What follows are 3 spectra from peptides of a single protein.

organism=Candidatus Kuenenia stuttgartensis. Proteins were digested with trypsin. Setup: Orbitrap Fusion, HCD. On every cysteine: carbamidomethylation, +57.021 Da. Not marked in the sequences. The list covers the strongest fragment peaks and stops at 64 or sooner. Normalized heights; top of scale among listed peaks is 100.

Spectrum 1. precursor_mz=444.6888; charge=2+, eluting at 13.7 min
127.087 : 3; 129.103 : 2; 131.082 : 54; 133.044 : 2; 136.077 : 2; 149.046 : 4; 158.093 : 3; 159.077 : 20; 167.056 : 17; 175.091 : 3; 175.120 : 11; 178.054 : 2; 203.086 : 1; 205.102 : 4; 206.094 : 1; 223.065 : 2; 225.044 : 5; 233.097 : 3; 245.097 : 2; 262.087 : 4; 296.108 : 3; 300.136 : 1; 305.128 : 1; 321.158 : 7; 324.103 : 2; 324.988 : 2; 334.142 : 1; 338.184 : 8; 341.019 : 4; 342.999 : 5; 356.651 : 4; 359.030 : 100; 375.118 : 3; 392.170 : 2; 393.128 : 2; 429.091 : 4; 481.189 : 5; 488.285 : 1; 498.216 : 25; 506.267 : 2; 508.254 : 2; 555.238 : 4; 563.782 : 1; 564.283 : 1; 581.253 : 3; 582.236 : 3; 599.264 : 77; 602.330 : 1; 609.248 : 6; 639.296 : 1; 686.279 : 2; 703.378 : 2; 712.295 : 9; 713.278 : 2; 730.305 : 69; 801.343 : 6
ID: SAMTCYR
ID confidence: high
Explained peaks:
131.082 a2
133.044 immonium C(cam)
136.077 immonium Y
158.093 y1-NH3
159.077 b2
175.091 internal-AM-CO
175.120 y1
203.086 internal-AM
205.102 internal-MT-CO
233.097 internal-MT
262.087 internal-TC
296.108 internal-CY-CO
300.136 y4²⁺
321.158 y2-NH3
324.103 internal-CY
338.184 y2
356.651 y5-H2O²⁺
375.118 internal-MTC-H2O
392.170 y6-H2O²⁺
393.128 internal-MTC
481.189 y3-NH3
498.216 y3
581.253 y4-H2O
582.236 y4-NH3
599.264 y4
712.295 y5-H2O
713.278 y5-NH3
730.305 y5
801.343 y6

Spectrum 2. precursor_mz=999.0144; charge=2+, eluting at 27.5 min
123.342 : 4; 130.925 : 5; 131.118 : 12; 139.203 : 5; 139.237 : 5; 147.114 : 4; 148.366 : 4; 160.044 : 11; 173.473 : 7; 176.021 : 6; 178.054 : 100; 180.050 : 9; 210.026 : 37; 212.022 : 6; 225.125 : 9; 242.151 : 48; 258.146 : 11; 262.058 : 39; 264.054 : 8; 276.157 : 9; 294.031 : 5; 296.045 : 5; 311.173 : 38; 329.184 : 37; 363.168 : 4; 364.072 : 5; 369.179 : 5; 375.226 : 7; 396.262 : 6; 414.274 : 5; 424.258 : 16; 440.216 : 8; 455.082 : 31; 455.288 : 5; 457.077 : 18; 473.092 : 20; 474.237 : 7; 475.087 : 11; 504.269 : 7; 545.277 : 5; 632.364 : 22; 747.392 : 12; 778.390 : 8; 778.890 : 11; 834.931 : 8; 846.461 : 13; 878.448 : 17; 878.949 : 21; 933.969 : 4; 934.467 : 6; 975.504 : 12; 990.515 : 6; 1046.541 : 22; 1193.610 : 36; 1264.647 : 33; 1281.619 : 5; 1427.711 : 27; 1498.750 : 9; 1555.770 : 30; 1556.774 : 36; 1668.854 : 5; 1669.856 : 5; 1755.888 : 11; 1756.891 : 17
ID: LQSIGAYAFAEVDKEVEK
ID confidence: high
Explained peaks:
147.114 y1
225.125 b2-NH3
242.151 b2
258.146 y2-H2O
276.157 y2
311.173 b3-H2O
329.184 b3
363.168 internal-GAYA
375.226 y3
424.258 b4-H2O
504.269 y4
632.364 y5
747.392 y6
778.390 y14²⁺
778.890 y14²⁺ M+1
834.931 y15²⁺
846.461 y7
878.448 y16²⁺
878.949 y16²⁺ M+1
933.969 y17-NH3²⁺
934.467 b9-NH3
975.504 y8
990.515 precursor-NH3²⁺
1046.541 y9
1193.610 y10
1264.647 y11
1427.711 y12
1498.750 y13
1555.770 y14
1556.774 y14 M+1
1668.854 y15
1669.856 y15 M+1
1755.888 y16
1756.891 y16 M+1

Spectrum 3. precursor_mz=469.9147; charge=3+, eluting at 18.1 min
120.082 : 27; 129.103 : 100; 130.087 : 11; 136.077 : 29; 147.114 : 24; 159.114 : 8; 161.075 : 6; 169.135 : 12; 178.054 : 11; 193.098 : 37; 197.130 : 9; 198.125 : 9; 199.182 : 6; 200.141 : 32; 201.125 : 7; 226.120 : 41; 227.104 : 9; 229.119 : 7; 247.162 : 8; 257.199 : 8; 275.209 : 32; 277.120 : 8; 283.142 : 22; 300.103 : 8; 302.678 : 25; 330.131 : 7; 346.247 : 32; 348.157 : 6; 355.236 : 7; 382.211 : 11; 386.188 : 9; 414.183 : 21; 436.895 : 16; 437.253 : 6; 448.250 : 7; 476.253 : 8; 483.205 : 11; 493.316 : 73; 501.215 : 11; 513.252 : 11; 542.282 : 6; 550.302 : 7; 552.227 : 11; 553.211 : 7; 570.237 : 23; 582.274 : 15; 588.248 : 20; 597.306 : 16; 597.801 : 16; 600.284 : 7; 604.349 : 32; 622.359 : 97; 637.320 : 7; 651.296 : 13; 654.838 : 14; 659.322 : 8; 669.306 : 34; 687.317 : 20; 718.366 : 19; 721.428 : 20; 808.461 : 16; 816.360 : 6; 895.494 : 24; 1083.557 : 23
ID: VPQGMSSVEFAKK
ID confidence: high
Explained peaks:
120.082 immonium F
129.103 y1-H2O
130.087 y1-NH3
147.114 y1
169.135 a2
197.130 b2
198.125 internal-PQ-CO
200.141 internal-AK
201.125 internal-VE-CO
226.120 internal-PQ
229.119 internal-VE
247.162 y4²⁺
257.199 y2-H2O
275.209 y2
277.120 internal-EF
283.142 internal-PQG
302.678 y5-H2O²⁺
346.247 y3
348.157 internal-EFA
382.211 b4
414.183 internal-PQGM
436.895 y12³⁺
448.250 y8²⁺
476.253 internal-EFAK
493.316 y4
501.215 internal-PQGMS
513.252 b5
542.282 y10²⁺
582.274 b6-H2O
588.248 internal-PQGMSS
597.306 y11-H2O²⁺
597.801 y11-NH3²⁺
600.284 b6
604.349 y5-H2O
622.359 y5
654.838 y12²⁺
659.322 a7
669.306 b7-H2O
687.317 b7
721.428 y6
808.461 y7
895.494 y8
1083.557 y10

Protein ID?
LL-diaminopimelate aminotransferase (dapC, Q1Q3U7, Kuenenia stuttgartiensis).

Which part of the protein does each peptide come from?
LQSIGAYAFAEVDKEVEK (9-26), SAMTCYR (239-245), VPQGMSSVEFAKK (326-338).

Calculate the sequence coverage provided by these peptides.
Coverage by residue: 38 of 395 (10%).